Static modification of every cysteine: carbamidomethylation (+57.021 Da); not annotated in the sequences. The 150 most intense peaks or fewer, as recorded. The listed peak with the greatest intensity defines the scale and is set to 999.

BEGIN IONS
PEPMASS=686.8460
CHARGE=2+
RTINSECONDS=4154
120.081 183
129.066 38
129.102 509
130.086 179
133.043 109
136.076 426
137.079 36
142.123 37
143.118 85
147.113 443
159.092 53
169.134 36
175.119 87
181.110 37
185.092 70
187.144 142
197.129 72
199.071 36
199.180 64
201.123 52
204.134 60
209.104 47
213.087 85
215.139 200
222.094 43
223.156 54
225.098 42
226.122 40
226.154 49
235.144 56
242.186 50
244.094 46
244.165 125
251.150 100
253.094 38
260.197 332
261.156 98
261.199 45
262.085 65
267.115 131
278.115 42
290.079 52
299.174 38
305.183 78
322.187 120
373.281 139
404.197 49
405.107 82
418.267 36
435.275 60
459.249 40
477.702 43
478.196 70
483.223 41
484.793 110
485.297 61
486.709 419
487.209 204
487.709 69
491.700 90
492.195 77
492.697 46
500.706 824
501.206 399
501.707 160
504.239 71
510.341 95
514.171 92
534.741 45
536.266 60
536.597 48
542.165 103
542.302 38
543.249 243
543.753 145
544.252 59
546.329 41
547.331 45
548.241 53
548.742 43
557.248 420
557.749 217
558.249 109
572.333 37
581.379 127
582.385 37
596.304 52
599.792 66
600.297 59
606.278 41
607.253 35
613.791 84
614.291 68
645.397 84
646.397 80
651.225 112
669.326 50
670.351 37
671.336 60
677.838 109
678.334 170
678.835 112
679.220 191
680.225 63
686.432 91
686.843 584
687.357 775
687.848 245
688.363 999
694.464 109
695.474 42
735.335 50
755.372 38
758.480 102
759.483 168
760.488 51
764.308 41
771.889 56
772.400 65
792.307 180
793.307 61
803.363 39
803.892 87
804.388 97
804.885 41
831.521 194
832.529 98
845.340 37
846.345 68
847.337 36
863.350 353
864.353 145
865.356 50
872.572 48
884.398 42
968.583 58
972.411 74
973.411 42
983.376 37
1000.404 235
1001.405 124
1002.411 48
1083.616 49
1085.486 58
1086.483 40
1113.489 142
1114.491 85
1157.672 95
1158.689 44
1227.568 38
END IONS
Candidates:
* CEDHHIAHLIK | 99%
Modified residues: only the fixed ones | Molecular formula: C59H93N19O17S | Explained intensity: 52% | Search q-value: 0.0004 | Measured neutral mass: 1371.677 Da | Cleavage: one end was not made by the enzyme | Residues the ladder does not order: C1-E2
Interpreted peaks: 129.102 y1-H2O+, 130.086 y1-NH3+, 133.043 a1+, 147.113 y1+, 181.110 AH-CO internal, 209.104 AH internal, 223.156 HI-CO internal, 225.098 DH-CO internal, 242.186 y2-H2O+, 251.150 HI internal, 253.094 DH internal, 260.197 y2+, 261.199 y2+ isotope, 262.085 a2+, 290.079 b2+, 322.187 HIA internal, 373.281 y3+, 405.107 b3+, 435.275 IAHL internal, 459.249 HHIA internal, 484.793 y8++, 485.297 y8++ isotope, 491.700 b8-H2O++, 500.706 b8++, 501.206 b8++ isotope, 501.707 b8++ 2nd isotope, 510.341 y4+, 514.171 a4+, 542.165 b4+, 542.302 y9++, 548.241 b9-H2O++, 548.742 b9-H2O++ isotope, 557.248 b9++, 557.749 b9++ isotope, 558.249 b9++ 2nd isotope, 581.379 y5+, 582.385 y5+ isotope, 613.791 b10++, 614.291 b10++ isotope, 651.225 a5+, 677.838 parent-H2O++, 678.334 parent-NH3++, 678.835 parent-NH3++ isotope, 679.220 b5+, 680.225 b5+ isotope, 686.843 parent++, 694.464 y6+, 695.474 y6+ isotope, 792.307 b6+, 793.307 b6+ isotope, 831.521 y7+, 832.529 y7+ isotope, 845.340 b7-H2O+, 863.350 b7+, 864.353 b7+ isotope, 865.356 b7+ 2nd isotope, 968.583 y8+, 972.411 a8+, 973.411 a8+ isotope, 1000.404 b8+, 1001.405 b8+ isotope, 1002.411 b8+ 2nd isotope, 1083.616 y9+, 1113.489 b9+, 1114.491 b9+ isotope

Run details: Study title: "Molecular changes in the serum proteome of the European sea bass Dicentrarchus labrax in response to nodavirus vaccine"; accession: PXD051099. Sample source (organism): Dicentrarchus labrax. Sample conditions: material: blood serum. The peptides come from proteins digested with trypsin. For these measurements the instrument was Orbitrap Exploris 480.